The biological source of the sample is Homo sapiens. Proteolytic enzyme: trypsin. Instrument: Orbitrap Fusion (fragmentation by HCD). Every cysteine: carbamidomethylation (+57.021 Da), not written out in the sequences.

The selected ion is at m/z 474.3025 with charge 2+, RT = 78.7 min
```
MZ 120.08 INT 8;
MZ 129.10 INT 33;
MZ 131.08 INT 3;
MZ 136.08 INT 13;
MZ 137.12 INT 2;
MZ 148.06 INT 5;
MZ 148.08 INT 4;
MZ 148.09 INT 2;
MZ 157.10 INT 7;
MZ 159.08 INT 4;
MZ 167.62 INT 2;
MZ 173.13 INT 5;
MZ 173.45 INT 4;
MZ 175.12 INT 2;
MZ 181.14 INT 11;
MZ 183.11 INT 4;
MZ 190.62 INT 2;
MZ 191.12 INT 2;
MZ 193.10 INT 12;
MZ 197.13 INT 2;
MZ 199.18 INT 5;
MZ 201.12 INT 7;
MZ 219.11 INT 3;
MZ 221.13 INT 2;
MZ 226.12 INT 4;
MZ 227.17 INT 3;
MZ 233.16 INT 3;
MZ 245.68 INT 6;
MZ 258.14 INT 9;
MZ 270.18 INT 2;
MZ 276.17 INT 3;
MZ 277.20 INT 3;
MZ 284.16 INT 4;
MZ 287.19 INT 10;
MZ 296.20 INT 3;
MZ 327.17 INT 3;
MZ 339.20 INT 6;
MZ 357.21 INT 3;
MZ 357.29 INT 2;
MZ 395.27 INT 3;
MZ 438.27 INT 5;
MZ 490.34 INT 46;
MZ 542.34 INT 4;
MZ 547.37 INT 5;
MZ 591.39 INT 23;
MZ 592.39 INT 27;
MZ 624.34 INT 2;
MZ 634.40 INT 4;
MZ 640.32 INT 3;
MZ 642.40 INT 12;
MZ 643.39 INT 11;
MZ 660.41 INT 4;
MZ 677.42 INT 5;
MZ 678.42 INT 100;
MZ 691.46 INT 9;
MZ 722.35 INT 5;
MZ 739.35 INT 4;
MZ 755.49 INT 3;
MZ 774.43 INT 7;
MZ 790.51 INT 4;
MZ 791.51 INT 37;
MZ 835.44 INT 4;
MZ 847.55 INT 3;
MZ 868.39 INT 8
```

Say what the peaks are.
y1 +R(+6) at 181.14, y4 +PVI at 490.34, y4^2+ at 245.68, y5 +T at 591.39, y5^2+ at 296.20, y6 +S at 678.42, y7 +I at 791.51, b2 +GV at 157.10, b3 +I at 270.18, b4 +S at 357.21, y2-NH3 at 277.20, y5-H2O^2+ at 287.19, y6-H2O at 660.41, b4-H2O at 339.20, a2 at 129.10, int. IS-CO at 173.13, int. IS-H2O at 183.11, int. PV at 197.13, int. IS at 201.12

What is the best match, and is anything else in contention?
GVISTPVIR(+6) 0.99

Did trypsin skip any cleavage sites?
Missed sites: 0.

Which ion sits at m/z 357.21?
m/z 357.21: b4, the first 4 residues (GVIS), charge 1+.

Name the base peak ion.
Peak m/z 678.42 -> y6: the last 6 residues (STPVIR), charge 1+.